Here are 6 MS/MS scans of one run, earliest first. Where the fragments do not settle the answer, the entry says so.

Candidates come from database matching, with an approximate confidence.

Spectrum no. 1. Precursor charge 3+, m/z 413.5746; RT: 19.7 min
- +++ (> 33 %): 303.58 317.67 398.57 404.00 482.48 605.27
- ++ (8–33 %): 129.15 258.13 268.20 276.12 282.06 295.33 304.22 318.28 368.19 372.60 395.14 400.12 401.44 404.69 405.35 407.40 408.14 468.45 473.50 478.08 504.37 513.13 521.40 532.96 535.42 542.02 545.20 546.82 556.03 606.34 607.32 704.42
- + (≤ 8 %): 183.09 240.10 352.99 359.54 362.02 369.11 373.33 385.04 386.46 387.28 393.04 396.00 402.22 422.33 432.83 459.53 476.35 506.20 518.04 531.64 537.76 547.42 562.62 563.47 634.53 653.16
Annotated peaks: {"276.12": "y2 +EK", "405.35": "y3 +E", "504.37": "y4 +V", "605.27": "y5 +T", "303.58": "y5 2+", "704.42": "y6 +V", "352.99": "y6 2+", "478.08": "y8 2+ +HL", "542.02": "y9 2+ +K", "422.33": "b3 +[Carbamidomethyl]-VKH", "535.42": "b4 +L", "634.53": "b5 +V", "317.67": "b5 2+", "368.19": "b6 2+ +T", "482.48": "b8 2+ +VE", "546.82": "b9 2+ +E", "258.13": "y2-H2O", "387.28": "y3-H2O", "473.50": "b8-H2O 2+", "129.15": "a1 or y1-H2O", "268.20": "b2-NH3 or b4 2+", "606.34": "y5 13C"}
Proposed peptides: {"[Carbamidomethyl]-VKHLVTVEEK": "65%", "VKH[Carbamidomethyl]LVTVEEK": "10%", "VK[Carbamidomethyl]HLVTVEEK": "5%"}
Localization is not certain.
Protein: Large ribosomal subunit protein uL30 (rpmD, A6QJ74)
Protein positions: 50-59
Measured neutral mass: 1237.702 Da

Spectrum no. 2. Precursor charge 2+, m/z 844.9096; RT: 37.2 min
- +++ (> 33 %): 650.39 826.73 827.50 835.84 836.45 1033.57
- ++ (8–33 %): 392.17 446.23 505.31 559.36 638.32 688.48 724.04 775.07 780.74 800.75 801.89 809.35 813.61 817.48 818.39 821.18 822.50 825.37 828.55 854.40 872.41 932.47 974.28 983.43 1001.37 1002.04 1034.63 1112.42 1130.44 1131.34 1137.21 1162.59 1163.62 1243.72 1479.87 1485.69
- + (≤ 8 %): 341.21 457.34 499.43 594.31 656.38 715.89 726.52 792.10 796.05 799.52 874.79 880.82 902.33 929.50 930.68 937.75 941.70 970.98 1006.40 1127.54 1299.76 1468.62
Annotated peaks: {"446.23": "y3 +NK[Carbamidomethyl]K", "559.36": "y4 +I", "688.48": "y5 +E", "817.48": "y6 +E", "932.47": "y7 +D", "1033.57": "y8 +T", "1162.59": "y9 +E", "1299.76": "y10 +H", "650.39": "y10 2+", "724.04": "y11 2+ +F", "780.74": "y12 2+ +L", "656.38": "b5", "872.41": "b7 +TD", "1001.37": "b8 +E", "1130.44": "b9 +E", "1243.72": "b10 +I", "799.52": "y6-H2O", "638.32": "b5-H2O", "854.40": "b7-H2O", "983.43": "b8-H2O", "1112.42": "b9-H2O", "499.43": "a4", "835.84": "precursor-H2O 2+", "818.39": "y6 13C", "1034.63": "y8 13C", "1131.34": "b9 13C", "1163.62": "y9 13C"}
Proposed peptides: {"ELFHETDEEINK[Carbamidomethyl]K": "40%", "ELFHETDEEINKK[Carbamidomethyl]": "30%"}
Localization is not certain.
Measured neutral mass: 1687.805 Da

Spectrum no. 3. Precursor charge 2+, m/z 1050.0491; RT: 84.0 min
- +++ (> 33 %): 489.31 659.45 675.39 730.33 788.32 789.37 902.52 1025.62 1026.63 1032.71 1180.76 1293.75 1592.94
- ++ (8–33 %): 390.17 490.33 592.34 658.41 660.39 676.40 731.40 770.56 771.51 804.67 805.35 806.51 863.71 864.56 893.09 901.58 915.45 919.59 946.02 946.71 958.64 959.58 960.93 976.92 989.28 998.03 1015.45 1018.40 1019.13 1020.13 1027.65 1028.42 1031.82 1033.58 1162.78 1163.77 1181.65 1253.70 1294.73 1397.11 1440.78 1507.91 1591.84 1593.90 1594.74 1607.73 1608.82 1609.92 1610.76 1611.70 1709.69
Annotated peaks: {"490.33": "y6", "946.71": "y11", "1180.76": "y13 +HP", "1293.75": "y14 +L", "1507.91": "y16 +TI", "893.09": "y18 2+ +NY", "592.34": "b5", "806.51": "b7 +TI", "919.59": "b8 +L", "1609.92": "b15", "675.39": "b6-H2O", "901.58": "b8-H2O", "902.52": "b8-NH3", "1591.84": "b15-H2O", "1253.70": "a12", "1181.65": "y13 13C", "1294.73": "y14 13C", "1610.76": "b15 13C"}
Proposed peptides: {"[Carbamidomethyl]-SGLNYTILHPGALTNAAGSGK": "30%"}
Measured neutral mass: 2098.084 Da

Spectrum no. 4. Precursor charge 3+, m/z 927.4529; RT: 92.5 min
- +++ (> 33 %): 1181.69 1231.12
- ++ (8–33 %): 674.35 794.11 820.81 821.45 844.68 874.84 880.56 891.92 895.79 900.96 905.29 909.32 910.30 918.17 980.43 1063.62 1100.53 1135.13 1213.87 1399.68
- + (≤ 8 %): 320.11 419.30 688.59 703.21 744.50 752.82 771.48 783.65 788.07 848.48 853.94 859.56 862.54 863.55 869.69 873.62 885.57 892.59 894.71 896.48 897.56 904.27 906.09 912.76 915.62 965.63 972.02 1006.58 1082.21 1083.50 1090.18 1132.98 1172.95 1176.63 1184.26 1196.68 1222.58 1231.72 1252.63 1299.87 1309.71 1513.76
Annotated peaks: {"674.35": "y6", "821.45": "y7 +F", "892.59": "y8 +A", "1006.58": "y9 +N", "1063.62": "y10 +G", "1176.63": "y11 +I", "896.48": "y17 2+", "1132.98": "y21 2+", "1181.69": "y22 2+ +P", "1231.12": "y23 2+ +V", "320.11": "b2 +[Carbamidomethyl]-VY", "419.30": "b3 +V", "980.43": "b18 2+", "794.11": "b14-H2O 2+"}
Proposed peptides: {"[Carbamidomethyl]-VYVPNDDEGRTTTVIGNAFPDSEVK": "35%"}
Measured neutral mass: 2779.337 Da

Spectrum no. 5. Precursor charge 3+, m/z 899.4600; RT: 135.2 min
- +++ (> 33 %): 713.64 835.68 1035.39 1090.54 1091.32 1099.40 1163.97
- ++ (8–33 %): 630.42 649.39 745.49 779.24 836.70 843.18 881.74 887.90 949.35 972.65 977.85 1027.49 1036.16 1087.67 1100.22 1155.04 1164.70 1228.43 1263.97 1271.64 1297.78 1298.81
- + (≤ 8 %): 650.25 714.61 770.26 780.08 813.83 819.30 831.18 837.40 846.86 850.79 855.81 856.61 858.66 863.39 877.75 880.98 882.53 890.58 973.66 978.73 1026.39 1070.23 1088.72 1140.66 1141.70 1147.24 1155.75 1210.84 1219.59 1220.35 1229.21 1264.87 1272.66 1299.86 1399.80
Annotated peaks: {"630.42": "y5", "745.49": "y6 +D", "858.66": "y7 +L", "972.65": "y8 +N", "1087.67": "y9 +D", "1297.78": "y11 +PI", "649.39": "y11 2+", "713.64": "y12 2+ +K", "779.24": "y13 2+ +M", "835.68": "y14 2+ +L", "949.35": "y16 2+ +VQ", "977.85": "y17 2+ +G", "1035.39": "y18 2+ +N[Deamidated]", "1099.40": "y19 2+ +Q", "1163.97": "y20 2+ +E", "1228.43": "y21 2+ +E", "1263.97": "y22 2+ +A", "843.18": "y22 3+", "1027.49": "b10", "1140.66": "b11 +L", "1271.64": "b12 +M", "1399.80": "b13 +K", "973.66": "y8 13C", "1088.72": "y9 13C", "1141.70": "b11 13C", "1272.66": "b12 13C", "1298.81": "y11 13C"}
Proposed peptides: {"GLAEEQN[Deamidated]GVQLMKPIDNLDNLLDR": "85%", "GLAEEQNGVQ[Deamidated]LMKPIDNLDNLLDR": "10%"}
Localization is not certain.
Mass error: +3.5 ppm
Protein: Fructose-bisphosphate aldolase class 1 (fda, A6QK93)
Protein positions: 105-128
Measured neutral mass: 2695.358 Da

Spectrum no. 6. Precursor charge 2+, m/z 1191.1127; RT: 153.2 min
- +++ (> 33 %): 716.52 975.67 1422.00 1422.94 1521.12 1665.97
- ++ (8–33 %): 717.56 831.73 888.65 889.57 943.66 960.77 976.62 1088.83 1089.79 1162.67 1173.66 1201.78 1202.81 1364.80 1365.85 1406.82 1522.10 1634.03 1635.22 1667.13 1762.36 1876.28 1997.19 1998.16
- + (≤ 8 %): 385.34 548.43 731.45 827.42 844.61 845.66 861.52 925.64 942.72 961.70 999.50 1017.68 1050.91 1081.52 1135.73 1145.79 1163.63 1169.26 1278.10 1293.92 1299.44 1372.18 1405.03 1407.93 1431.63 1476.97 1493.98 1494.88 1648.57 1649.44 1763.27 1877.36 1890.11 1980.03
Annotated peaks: {"385.34": "y3 +IPR", "548.43": "y4 +Y", "716.52": "y6 +PA", "831.73": "y7 +D", "888.65": "y8 +G", "975.67": "y9 +S", "1088.83": "y10 +L", "1201.78": "y11 +L", "1364.80": "y12 +Y", "1422.00": "y13 +G", "1521.12": "y14 +V", "1634.03": "y15 +I", "1762.36": "y16 +Q", "1876.28": "y17 +N", "1081.52": "y20 2+ +N[Deamidated]AV", "861.52": "b8", "960.77": "b9 +V", "1017.68": "b10 +G", "1293.92": "b12 +YL", "1406.82": "b13 +L", "1493.98": "b14 +S", "1665.97": "b16 +GD", "1997.19": "b19 +PAY", "1405.03": "y13-NH3", "731.45": "b7-NH3", "844.61": "b8-NH3", "942.72": "b9-H2O", "943.66": "b9-NH3", "999.50": "b10-H2O", "1476.97": "b14-NH3", "1980.03": "b19-NH3", "1162.67": "b11-H2O or y21 2+", "717.56": "y6 13C", "845.66": "b8-NH3 13C", "889.57": "y8 13C", "961.70": "b9 13C", "976.62": "y9 13C", "1089.79": "y10 13C", "1202.81": "y11 13C", "1365.85": "y12 13C", "1407.93": "b13 13C", "1422.94": "y13 13C", "1522.10": "y14 13C", "1635.22": "y15 13C", "1667.13": "b16 13C", "1763.27": "y16 13C", "1877.36": "y17 13C", "1998.16": "b19 13C"}
Proposed peptides: {"GYN[Deamidated]AVNQIVGYLLSGDPAYIPR": "60%", "GYNAVN[Deamidated]QIVGYLLSGDPAYIPR": "20%", "GYNAVNQ[Deamidated]IVGYLLSGDPAYIPR": "10%"}
Localization is not certain.
Protein: UPF0297 protein NWMN_1518 (NWMN_1518, A6QHF8)
Protein positions: 35-56
Measured neutral mass: 2380.211 Da

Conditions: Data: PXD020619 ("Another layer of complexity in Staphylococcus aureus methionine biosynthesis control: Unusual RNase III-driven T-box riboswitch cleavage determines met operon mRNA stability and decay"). The sample under study is from Staphylococcus aureus subsp. aureus str. Newman. Sample details: strain: Newman; material: cells; medium: chemically defined medium without methionine; treatment: methionine addition after methionine deprivation; dose: 10 mM methionine; time: 60 min after methionine addition; method: Orbitrap Elite, label-free. Proteins were subjected to digestion with trypsin. Dissociation method: CID. The fragment scans are low resolution (about ±0.5 m/z).